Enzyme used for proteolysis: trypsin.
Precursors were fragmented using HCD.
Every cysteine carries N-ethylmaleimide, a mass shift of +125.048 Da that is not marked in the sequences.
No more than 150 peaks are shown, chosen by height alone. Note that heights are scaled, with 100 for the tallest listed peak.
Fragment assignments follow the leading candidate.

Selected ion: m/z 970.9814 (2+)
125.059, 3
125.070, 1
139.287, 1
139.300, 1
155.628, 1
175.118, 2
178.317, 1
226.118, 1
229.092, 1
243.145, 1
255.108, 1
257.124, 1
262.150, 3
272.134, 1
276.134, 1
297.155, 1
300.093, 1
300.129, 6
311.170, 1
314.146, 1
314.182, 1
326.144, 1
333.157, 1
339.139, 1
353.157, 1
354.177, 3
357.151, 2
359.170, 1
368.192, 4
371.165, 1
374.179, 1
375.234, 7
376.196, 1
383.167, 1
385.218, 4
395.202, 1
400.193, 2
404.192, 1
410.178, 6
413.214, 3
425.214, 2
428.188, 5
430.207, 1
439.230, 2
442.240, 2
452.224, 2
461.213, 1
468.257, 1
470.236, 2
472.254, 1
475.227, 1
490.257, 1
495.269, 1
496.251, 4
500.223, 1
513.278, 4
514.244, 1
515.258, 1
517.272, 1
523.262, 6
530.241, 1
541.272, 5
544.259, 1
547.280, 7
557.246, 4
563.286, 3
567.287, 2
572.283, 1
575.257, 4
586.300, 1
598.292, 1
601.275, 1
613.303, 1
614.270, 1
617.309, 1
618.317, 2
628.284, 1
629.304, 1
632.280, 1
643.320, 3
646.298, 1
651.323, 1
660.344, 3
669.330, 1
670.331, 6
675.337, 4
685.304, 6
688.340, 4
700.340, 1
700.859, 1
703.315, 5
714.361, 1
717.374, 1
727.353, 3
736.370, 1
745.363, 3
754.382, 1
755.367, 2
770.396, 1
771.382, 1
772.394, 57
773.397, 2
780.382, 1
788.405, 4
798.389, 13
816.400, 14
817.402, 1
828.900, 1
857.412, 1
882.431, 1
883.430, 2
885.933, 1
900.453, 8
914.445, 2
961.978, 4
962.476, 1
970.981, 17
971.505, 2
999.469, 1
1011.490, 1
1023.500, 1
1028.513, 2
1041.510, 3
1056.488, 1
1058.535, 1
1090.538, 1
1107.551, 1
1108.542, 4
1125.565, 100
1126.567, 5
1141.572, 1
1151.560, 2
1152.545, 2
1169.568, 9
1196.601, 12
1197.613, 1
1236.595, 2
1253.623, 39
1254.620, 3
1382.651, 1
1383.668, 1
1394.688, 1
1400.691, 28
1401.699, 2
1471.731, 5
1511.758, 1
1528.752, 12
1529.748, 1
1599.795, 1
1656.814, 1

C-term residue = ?
R (arginine).

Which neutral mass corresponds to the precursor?
That works out to 1939.948 Da: (m/z − 1.00728) × 2.

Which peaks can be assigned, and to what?
175.118 = y1+, 226.118 = PQ internal, 229.092 = GGGG internal, 257.124 = QQ internal, 262.150 = y2+, 276.134 = GAF internal, 297.155 = APQ internal, 333.157 = GAFG internal, 354.177 = PQQ internal, 375.234 = y3+, 385.218 = a6+, 395.202 = b6-H2O+, 413.214 = b6+, 425.214 = APQQ internal, 442.240 = a7+, 452.224 = b7-H2O+, 470.236 = b7+, 472.254 = y4-H2O+, 490.257 = y4+, 513.278 = a8+, 523.262 = b8-H2O+, 541.272 = b8+, 547.280 = y5+, 563.286 = y11++, 618.317 = y6+, 660.344 = a9+, 670.331 = b9-H2O+, 675.337 = y7+, 688.340 = b9+, 727.353 = b10-H2O+, 736.370 = y15++, 745.363 = b10+, 754.382 = y8-H2O+, 755.367 = y8-NH3+, 772.394 = y8+, 773.397 = y8+ iso1, 788.405 = a11+, 798.389 = b11-H2O+, 816.400 = b11+, 817.402 = b11+ iso1, 828.900 = y18++, 857.412 = y19++, 883.430 = y9-NH3+, 885.933 = y20++, 900.453 = y9+, 914.445 = y21++, 961.978 = precursor-H2O++, 962.476 = precursor-H2O++ iso1, 970.981 = precursor++, 1011.490 = y10-NH3+, 1023.500 = b13-H2O+, 1028.513 = y10+, 1041.510 = b13+, 1107.551 = y11-H2O+, 1108.542 = y11-NH3+, 1125.565 = y11+, 1126.567 = y11+ iso1, 1141.572 = a14+, 1151.560 = b14-H2O+, 1152.545 = b14-NH3+, 1169.568 = b14+, 1196.601 = y12+, 1197.613 = y12+ iso1, 1236.595 = y13-NH3+, 1253.623 = y13+, 1254.620 = y13+ iso1, 1383.668 = y14-NH3+, 1394.688 = b17+, 1400.691 = y14+, 1401.699 = y14+ iso1, 1471.731 = y15+, 1528.752 = y16+, 1529.748 = y16+ iso1, 1599.795 = y17+, 1656.814 = y18+

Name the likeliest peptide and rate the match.
IGGGGAGAFGAPQQPGAGDLSR (high)